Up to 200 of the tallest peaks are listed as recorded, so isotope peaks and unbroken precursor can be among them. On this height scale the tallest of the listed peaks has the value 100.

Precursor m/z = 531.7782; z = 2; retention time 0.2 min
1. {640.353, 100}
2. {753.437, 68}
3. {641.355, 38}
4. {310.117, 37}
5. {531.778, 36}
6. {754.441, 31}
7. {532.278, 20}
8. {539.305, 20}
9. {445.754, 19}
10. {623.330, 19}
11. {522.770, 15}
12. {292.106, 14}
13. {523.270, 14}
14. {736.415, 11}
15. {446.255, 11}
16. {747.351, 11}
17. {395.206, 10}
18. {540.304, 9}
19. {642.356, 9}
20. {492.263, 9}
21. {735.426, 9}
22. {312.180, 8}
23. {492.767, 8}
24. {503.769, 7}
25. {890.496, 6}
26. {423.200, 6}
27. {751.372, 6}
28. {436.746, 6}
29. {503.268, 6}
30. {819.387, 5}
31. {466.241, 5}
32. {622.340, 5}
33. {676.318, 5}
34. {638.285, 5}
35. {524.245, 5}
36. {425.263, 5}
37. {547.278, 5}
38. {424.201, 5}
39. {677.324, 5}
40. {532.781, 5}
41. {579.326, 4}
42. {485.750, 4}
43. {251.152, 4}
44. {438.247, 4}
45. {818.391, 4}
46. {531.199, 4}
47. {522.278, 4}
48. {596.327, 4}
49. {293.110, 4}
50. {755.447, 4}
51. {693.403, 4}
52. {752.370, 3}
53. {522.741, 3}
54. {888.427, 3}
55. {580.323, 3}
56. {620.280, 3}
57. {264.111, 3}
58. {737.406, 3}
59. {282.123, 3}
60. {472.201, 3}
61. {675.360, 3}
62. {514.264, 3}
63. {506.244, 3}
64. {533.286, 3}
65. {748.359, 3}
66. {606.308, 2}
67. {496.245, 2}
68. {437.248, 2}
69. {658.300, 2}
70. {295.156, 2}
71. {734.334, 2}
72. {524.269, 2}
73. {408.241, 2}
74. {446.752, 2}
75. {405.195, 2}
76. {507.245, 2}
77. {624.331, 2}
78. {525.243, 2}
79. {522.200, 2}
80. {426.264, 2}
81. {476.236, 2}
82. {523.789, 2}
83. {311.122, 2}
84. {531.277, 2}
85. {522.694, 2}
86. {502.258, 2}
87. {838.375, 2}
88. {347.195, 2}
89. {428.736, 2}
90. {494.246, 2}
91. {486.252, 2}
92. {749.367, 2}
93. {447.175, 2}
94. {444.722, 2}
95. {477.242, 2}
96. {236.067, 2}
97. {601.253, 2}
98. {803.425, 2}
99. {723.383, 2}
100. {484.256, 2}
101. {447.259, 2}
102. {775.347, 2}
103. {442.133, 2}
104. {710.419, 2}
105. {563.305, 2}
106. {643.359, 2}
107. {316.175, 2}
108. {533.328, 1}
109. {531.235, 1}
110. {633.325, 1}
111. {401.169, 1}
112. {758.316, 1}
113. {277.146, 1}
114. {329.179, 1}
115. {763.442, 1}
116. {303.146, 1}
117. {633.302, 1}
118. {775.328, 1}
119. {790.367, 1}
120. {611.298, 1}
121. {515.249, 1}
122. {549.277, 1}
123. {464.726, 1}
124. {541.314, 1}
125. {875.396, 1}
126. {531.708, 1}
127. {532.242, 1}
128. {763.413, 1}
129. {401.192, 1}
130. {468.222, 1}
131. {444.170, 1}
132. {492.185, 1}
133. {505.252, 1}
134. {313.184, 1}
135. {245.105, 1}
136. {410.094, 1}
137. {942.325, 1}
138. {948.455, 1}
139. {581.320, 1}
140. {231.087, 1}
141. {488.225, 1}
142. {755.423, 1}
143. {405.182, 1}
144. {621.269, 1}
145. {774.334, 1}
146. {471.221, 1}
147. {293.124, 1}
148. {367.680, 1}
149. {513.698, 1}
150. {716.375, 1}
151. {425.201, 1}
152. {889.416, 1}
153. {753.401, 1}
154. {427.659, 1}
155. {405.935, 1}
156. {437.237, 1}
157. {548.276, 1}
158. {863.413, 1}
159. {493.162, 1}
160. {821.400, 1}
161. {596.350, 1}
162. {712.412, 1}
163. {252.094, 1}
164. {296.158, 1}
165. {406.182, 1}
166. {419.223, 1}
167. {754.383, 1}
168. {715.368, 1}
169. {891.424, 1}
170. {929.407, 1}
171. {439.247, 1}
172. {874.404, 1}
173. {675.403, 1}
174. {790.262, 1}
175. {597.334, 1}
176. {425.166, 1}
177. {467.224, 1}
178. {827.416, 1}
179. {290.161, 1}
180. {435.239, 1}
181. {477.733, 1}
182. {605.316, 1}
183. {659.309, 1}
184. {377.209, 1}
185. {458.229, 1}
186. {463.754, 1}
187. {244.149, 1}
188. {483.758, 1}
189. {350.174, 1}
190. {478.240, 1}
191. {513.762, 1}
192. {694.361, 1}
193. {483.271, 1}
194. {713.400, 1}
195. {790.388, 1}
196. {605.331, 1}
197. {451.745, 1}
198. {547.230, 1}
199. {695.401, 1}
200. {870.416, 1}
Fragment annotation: y2 = 312.180, y3 = 425.263, y4 = 539.305, y5 = 640.353, y6 = 753.437, y7 = 890.496, y7(2+) = 445.754, y8(2+) = 503.268, b3 = 310.117, b4 = 423.200, b5 = 524.245, b6 = 638.285, b7 = 751.372, b8 = 888.427, b8(2+) = 444.722, y2-17 = 295.156, y3-17 = 408.241, y4-17 = 522.278, y5-18 = 622.340, y5-17 = 623.330, y6-18 = 735.426, y6-17 = 736.415, y7-18(2+) = 436.746, y7-17(2+) = 437.237, b3-18 = 292.106, b4-18 = 405.195, b5-18 = 506.244, b6-18 = 620.280, b6-17 = 621.269, b7-17 = 734.334, b7-17(2+) = 367.680, b8-18 = 870.416, a3 = 282.123, a4 = 395.206, a7 = 723.383, parent-18(2+) = 522.770, parent(2+) = 531.778, int. HL = 251.152, int. HLTN = 466.241, int. DHLT = 467.224, b3-18 M+1 = 293.110, y2-17 M+1 = 296.158, b3 M+1 = 311.122, y2 M+1 = 313.184, y3 M+1 = 426.264, y7-18(2+) M+1 = 437.248, y7(2+) M+1 = 446.255, y7(2+) M+2 = 446.752, parent-18(2+) M+1 = 523.270, b5 M+1 = 525.243, parent(2+) M+1 = 532.278, parent(2+) M+2 = 532.781, parent(2+) M+3 = 533.286, y4 M+1 = 540.304, y5-17 M+1 = 624.331, y5 M+1 = 641.355, y5 M+2 = 642.356, y5 M+3 = 643.359, b7 M+1 = 752.370, y6 M+1 = 754.441, y6 M+2 = 755.447
Leading candidate: GDHLTNLHR
Confidence in the match: firm, 99%
Other contenders: nothing close
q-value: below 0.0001; Source protein: Ferritin light chain (FTL, P02792); Protein's organism: Homo sapiens; Precursor neutral mass: 1061.542 Da; Peptide ends: one end was not made by the enzyme; Residues the ladder does not order: none

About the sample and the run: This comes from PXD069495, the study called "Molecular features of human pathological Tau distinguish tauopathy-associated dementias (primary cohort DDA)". The sample was obtained from Homo sapiens. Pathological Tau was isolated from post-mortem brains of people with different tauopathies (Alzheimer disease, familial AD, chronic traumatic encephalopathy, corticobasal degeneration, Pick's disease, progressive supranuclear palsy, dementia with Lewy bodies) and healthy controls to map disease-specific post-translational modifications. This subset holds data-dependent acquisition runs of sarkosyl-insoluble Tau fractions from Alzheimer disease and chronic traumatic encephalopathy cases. Cortex homogenised, sarkosyl-insoluble fraction isolated by ultracentrifugation, FASP trypsin digestion with acrylamide alkylation, C18 desalting; nanoElute C18 90 min gradient on timsTOF Pro in DDA-PASEF mode. Conditions of this sample: material: cerebral cortex; clinical group: chronic traumatic encephalopathy; extract: sarkosyl-insoluble fraction. Digestion protease: trypsin. The instrument in this experiment was timsTOF Pro.